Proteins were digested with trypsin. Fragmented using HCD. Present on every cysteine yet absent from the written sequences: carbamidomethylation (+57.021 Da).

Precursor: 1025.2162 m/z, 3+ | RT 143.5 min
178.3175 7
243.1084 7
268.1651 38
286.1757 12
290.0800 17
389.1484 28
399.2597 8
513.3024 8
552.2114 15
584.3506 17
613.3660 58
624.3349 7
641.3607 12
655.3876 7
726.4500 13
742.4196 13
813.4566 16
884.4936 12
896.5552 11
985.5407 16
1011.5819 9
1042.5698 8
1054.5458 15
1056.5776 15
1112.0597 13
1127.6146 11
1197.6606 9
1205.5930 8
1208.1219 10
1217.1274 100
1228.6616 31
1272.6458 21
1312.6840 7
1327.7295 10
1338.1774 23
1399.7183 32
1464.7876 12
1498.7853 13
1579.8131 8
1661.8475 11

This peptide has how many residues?
29 residues.

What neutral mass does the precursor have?
3072.627 Da, which is the difference m/z − 1.00728 multiplied by 3.

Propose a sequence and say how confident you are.
ATLLNQPIDWTQLDHVTAATAASAPQLAR [probable]

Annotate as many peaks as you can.
243.1084 is internal NQ | 268.1651 is b3-18 | 286.1757 is b3 | 399.2597 is b4 | 513.3024 is b5 | 584.3506 is y5 | 613.3660 is a6 | 624.3349 is b6-17 | 641.3607 is b6 | 655.3876 is y6 | 742.4196 is y7 | 813.4566 is y8 | 884.4936 is y9 | 985.5407 is y10 | 1054.5458 is y20^2 | 1056.5776 is y11 | 1112.0597 is y21^2 | 1127.6146 is y12 | 1208.1219 is y23-18^2 | 1217.1274 is y23^2 | 1228.6616 is y13 | 1272.6458 is y24-17^2 | 1327.7295 is y14 | 1338.1774 is y25^2 | 1464.7876 is y15 | 1579.8131 is y16

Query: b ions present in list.
b3, b4, b5 and b6.

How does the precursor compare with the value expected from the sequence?
Computed m/z 1025.2070, giving +8.9 ppm error.

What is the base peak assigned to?
That's y23^2 at m/z 1217.1274, in other words the last 23 residues (PIDWTQLDHVTAATAASAPQLAR), charge 2+.